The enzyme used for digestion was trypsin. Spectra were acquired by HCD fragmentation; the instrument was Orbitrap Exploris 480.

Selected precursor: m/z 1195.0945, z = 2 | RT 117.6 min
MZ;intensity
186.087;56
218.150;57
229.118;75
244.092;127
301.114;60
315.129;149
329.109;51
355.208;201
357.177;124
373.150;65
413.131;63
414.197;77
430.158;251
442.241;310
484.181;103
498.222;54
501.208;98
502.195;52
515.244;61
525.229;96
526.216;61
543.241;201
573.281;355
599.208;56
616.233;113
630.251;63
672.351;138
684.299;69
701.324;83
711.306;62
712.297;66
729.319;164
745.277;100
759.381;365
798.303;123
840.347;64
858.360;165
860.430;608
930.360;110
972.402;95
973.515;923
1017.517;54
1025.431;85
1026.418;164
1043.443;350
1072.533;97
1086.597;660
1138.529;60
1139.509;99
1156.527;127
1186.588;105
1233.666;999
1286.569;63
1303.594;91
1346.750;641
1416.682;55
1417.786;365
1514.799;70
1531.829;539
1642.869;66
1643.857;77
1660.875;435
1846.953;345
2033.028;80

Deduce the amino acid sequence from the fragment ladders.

Charge 2+ and m/z 1195.0945 put the neutral mass of the precursor at 2388.174 Da.

Series: y; read from: C-terminus; start: water plus a proton (19.018):
y2 218.150: +199.132 = maybe A + K; order not shown
y3 355.208: +137.058 = H
y4 442.241: +87.033 = S
y5 573.281: +131.040 = M
y6 672.351: +99.070 = V
y7 759.381: +87.030 = S
y8 860.430: +101.049 = T
y9 973.515: +113.085 = L/I
y10 1086.597: +113.082 = L/I
y11 1233.666: +147.069 = F
y12 1346.750: +113.084 = L/I
y13 1417.786: +71.036 = A
y14 1531.829: +114.043 = N
y15 1660.875: +129.046 = E
y16 1846.953: +186.078 = W
y? 2033.028: +186.075 = maybe W, or A + D, or E + G; order not shown
What is left from the last y ion to MH+: 356.15 = a gap, not read here

Starting from a proton (1.007), the b series reads from the N-terminus:
b2 229.118: +228.111 = maybe D + L/I, or E + V, or M + P; order not shown
b3 357.177: +128.059 = Q
b4 414.197: +57.020 = G
b5 543.241: +129.044 = E
b6 729.319: +186.078 = W
b7 858.360: +129.041 = E
b8 972.402: +114.042 = N
b9 1043.443: +71.041 = A
b10 1156.527: +113.084 = L/I
b11 1303.594: +147.067 = F
b12 1416.682: +113.088 = L/I

Result: {228.111}QGEWENALFLLTSVMSH{199.132}, incomplete where a mass is shown. Any L could be I.

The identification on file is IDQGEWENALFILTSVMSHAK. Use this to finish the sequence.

228.111 Da is ID, whose residues add up to 228.111.
199.132 Da is AK, whose residues add up to 199.132.
The whole peptide comes to 2388.178 Da, against 2388.174 measured.

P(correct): 0.99
Annotated peaks: y11 (1233.666) | y9 (973.515) | y10 (1086.597) | y12 (1346.750) | y8 (860.430) | y14 (1531.829) | y15 (1660.875) | y7 (759.381) | y13 (1417.786) | y5 (573.281) | b9 (1043.443) | y16 (1846.953) | y4 (442.241) | internal DQGE (430.158) | y3 (355.208) | b5 (543.241) | b7 (858.360) | b6 (729.319) | b9-NH3 (1026.418) | internal QGE (315.129) | y6 (672.351) | internal DQ (244.092) | b10 (1156.527) | b3 (357.177) | precursor-NH3++ (1186.588) | b10-NH3 (1139.509) | internal QGEW (501.208) | y19-NH3++ (1072.533) | b5-H2O (525.229) | b8 (972.402) | b11 (1303.594) | b9-H2O (1025.431) | a6 (701.324) | y18 (2033.028) | b4 (414.197) | y15-NH3 (1643.857) | b2 (229.118) | y14-NH3 (1514.799) | y15-H2O (1642.869) | b6-NH3 (712.297) | internal GEW (373.150) | b7-H2O (840.347) | b11-NH3 (1286.569) | b6-H2O (711.306) | b5-NH3 (526.216) | a5 (515.244) | internal DQG (301.114) | y2 (218.150) | internal QG (186.087) | b12 (1416.682) | internal GEWE (502.195)